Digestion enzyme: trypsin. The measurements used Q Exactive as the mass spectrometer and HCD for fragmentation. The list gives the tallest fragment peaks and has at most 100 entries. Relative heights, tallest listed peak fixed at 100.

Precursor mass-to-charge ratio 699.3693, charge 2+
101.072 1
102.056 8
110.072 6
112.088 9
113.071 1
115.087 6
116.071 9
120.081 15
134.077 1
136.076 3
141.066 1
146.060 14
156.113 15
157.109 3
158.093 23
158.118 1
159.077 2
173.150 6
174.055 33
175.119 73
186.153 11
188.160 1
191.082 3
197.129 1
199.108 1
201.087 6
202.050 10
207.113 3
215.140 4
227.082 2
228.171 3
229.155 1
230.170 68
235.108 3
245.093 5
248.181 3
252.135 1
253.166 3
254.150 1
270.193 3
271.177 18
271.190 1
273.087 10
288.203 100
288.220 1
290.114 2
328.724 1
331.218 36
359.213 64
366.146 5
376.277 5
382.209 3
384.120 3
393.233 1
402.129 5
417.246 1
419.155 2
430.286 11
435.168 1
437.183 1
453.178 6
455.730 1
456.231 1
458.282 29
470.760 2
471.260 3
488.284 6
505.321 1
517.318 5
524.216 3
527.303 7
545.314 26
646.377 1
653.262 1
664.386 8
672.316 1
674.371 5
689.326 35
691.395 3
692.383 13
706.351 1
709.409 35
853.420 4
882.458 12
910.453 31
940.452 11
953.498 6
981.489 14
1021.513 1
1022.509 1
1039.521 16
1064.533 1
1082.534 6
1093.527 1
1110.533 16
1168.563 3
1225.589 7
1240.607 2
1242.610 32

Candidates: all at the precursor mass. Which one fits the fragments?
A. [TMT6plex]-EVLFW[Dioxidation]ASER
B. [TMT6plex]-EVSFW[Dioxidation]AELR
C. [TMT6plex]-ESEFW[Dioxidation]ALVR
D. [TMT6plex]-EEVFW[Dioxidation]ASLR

The answer is B, [TMT6plex]-EVSFW[Dioxidation]AELR. In terms of matched b and y ions, the counts are 5 for A, 15 for B, 3 for C and 5 for D.

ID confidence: fairly confident
Ions assigned:
imm(E) 102.056
imm(R-NH3) 112.088
imm(F) 120.081
y1-H2O 157.109
y1-NH3 158.093
y1 175.119
internal-AE 201.087
internal-SF-CO 207.113
intact tag 230.170
internal-SF 235.108
y2-H2O 270.193
y2-NH3 271.177
y2 288.203
internal-W[Dioxidation]A 290.114
a1 331.218
b1 359.213
internal-FW[Dioxidation] 366.146
y3 417.246
internal-W[Dioxidation]AE 419.155
a2 430.286
internal-SFW[Dioxidation]-H2O 435.168
internal-FW[Dioxidation]A 437.183
internal-SFW[Dioxidation] 453.178
b2 458.282
y4-NH3 471.260
y4 488.284
a3 517.318
internal-SFW[Dioxidation]A 524.216
b3-H2O 527.303
b3 545.314
a4 664.386
b4-H2O 674.371
y5-NH3 689.326
b4 692.383
y5 706.351
y6 853.420
a5 882.458
b5 910.453
y7 940.452
a6 953.498
b6 981.489
y8-H2O 1021.513
y8-H2O M+1 1022.509
y8 1039.521
a7 1082.534
b7 1110.533